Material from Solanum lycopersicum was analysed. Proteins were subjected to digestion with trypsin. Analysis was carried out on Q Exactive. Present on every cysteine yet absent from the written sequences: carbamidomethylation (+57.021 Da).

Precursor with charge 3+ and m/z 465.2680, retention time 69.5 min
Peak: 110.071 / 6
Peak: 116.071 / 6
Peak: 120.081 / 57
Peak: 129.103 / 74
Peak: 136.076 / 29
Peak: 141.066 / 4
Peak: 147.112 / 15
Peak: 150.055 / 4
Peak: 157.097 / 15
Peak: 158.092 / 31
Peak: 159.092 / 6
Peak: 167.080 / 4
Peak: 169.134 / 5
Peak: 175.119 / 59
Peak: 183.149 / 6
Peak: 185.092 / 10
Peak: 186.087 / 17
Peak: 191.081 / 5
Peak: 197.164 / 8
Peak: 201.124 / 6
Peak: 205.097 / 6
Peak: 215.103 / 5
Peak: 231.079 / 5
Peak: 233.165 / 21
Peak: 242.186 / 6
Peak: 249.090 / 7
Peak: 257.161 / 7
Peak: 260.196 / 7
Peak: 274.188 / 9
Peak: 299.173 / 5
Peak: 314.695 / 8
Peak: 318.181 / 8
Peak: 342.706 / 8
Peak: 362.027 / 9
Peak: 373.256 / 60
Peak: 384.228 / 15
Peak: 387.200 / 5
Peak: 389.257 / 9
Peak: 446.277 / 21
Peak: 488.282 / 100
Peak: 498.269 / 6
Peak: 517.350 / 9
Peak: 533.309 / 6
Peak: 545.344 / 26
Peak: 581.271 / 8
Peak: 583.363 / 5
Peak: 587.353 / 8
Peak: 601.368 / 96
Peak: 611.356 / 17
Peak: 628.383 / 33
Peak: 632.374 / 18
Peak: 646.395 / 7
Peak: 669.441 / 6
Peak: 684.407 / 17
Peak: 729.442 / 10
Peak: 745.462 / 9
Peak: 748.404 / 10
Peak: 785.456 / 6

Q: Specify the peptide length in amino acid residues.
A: A total of 12 residues.

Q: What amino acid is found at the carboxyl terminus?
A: Residue: arginine (R).

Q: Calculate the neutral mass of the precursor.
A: That works out to 1392.782 Da: (m/z − 1.00728) × 3.

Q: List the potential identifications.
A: KLFGVTM[Oxidation]LDVVR 99%

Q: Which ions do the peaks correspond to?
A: y4 = 488.282, y5 = 601.368, internal GV-CO = 129.103, y3 = 373.256, y1 = 175.119, imm. F = 120.081, b6-H2O = 628.383, y1-NH3 = 158.092, b5 = 545.344, b4 = 446.277, y6-CH4SO = 684.407, internal GV = 157.097, y6 = 748.404, b3 = 389.257, a5 = 517.350, y2 = 274.188, internal LFG = 318.181, b6-H2O^2 = 314.695, b6 = 646.395, internal TM[Oxidation] = 249.090, y2-NH3 = 257.161, y7-CH4SO = 785.456, internal FG = 205.097, b2 = 242.186, internal VT = 201.124, internal TM[Oxidation]-H2O = 231.079, y5-H2O = 583.363, internal DV = 215.103
Probably co-isolated: NAIVSWIK/2 at m/z 465.77, with y1 = 147.112, b2 = 186.087, y2 = 260.196, b3 = 299.173, y4 = 533.309, y5 = 632.374, y6 = 745.462